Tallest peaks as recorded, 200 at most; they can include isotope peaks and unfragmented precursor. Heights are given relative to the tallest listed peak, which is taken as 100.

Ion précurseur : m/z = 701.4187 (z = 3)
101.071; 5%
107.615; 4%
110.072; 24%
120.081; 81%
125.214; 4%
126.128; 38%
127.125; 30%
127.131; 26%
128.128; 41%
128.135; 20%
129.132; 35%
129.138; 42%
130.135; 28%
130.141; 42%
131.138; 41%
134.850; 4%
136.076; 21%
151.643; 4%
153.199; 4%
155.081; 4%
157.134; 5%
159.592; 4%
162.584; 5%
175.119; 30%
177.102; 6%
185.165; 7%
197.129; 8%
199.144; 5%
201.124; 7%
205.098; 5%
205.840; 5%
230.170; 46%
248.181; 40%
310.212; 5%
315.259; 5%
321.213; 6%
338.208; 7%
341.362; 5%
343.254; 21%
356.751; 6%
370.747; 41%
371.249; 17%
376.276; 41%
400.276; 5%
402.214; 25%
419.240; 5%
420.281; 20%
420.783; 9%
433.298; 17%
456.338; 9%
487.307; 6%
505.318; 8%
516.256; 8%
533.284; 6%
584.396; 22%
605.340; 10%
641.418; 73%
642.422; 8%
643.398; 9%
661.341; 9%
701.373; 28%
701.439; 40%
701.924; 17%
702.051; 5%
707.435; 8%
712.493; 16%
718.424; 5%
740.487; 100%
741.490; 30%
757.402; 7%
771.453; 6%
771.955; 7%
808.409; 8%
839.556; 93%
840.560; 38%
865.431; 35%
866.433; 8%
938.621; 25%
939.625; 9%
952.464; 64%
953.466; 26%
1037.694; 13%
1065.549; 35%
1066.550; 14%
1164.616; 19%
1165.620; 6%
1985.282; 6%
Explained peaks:
175.119,y1 +R
419.240,y3 +PF
533.284,y4 +N
661.341,y5 +Q
808.409,y6 +F
865.431,y7 +G
952.464,y8 +S
1065.549,y9 +L
1164.616,y10 +V
343.254,b1 +(tmt)-I
456.338,b2 +L
584.396,b3 +Q
641.418,b4 +G
740.487,b5 +V
839.556,b6 +V
938.621,b7 +V
1037.694,b8 +V
402.214,y3-NH3
516.256,y4-NH3
315.259,a1
712.493,a5
177.102,int(GF-CO)
199.144,int(VV)
201.124,int(LS)
205.098,int(GF)
101.071,imm(Q)
120.081,imm(F)
230.170,tag ion
126.128,tag reporter
127.125,tag reporter
127.131,tag reporter
128.128,tag reporter
128.135,tag reporter
129.132,tag reporter
129.138,tag reporter
130.135,tag reporter
130.141,tag reporter
131.138,tag reporter
642.422,b4 isotope
741.490,b5 isotope
840.560,b6 isotope
866.433,y7 isotope
939.625,b7 isotope
953.466,y8 isotope
1066.550,y9 isotope
1165.620,y10 isotope
Sequences that fit:
- (tmt)-ILQGVVVVLSGFQNPFR, secure
Mods: a TMT 6/10/11-plex tag on the N-terminus; Chemical formula: C96[13C]4H161N24[15N]O24; Mass error: +4.4 ppm; Explained intensity: 72%; Bond coverage: 15 of 16; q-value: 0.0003; Protein: DNA repair protein XRCC1 (XRCC1, P18887); Precursor neutral mass: 2101.234 Da; Residues the ladder does not order: P15-F16

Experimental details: Sample source (organism): Homo sapiens. Peptides were produced with trypsin as the protease. Fragmentation method: HCD.